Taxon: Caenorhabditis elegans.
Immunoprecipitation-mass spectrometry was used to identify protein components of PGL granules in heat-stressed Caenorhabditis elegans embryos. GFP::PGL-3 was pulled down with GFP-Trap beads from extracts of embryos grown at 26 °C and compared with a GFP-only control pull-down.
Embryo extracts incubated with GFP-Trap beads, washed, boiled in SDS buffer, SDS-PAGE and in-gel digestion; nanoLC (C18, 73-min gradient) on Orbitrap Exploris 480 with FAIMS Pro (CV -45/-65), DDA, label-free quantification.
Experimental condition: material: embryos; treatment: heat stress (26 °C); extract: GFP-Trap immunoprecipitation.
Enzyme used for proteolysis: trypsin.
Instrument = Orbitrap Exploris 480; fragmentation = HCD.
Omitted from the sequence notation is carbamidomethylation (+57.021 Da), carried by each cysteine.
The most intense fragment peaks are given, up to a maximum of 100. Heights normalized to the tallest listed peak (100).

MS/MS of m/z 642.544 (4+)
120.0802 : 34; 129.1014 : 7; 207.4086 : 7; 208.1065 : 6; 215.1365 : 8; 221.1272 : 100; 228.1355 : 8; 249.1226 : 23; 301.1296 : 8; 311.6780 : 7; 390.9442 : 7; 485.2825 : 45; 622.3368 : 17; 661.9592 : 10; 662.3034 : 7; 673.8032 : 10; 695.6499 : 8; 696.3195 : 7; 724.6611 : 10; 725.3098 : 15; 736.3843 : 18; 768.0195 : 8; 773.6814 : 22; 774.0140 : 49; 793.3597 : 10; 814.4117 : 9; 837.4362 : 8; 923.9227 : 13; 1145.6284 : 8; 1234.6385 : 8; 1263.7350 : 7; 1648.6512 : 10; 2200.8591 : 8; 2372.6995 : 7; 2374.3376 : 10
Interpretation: TFFSTHYHSICDSFTNHPNVR
Match probability: 99%
Modifications: only the fixed ones | Share of listed intensity explained: 71% | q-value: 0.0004 | Protein match: DNA mismatch repair protein (msh-6, Q9N3T8) | Protein positions: 1071-1091 | Protein's organism: Caenorhabditis elegans | Precursor neutral mass: 2566.147 Da
Marked peaks: 120.0802 [imm. F]; 221.1272 [a_2]; 249.1226 [b_2]; 301.1296 [internal-HY]; 311.6780 [y_5^2]; 485.2825 [y_4]; 622.3368 [y_5]; 661.9592 [y_16^3]; 673.8032 [y_11^2]; 695.6499 [y_17^3]; 724.6611 [y_18^3]; 736.3843 [y_6]; 773.6814 [y_19^3]; 774.0140 [y_19^3 iso1]; 837.4362 [y_7]; 923.9227 [y_15^2]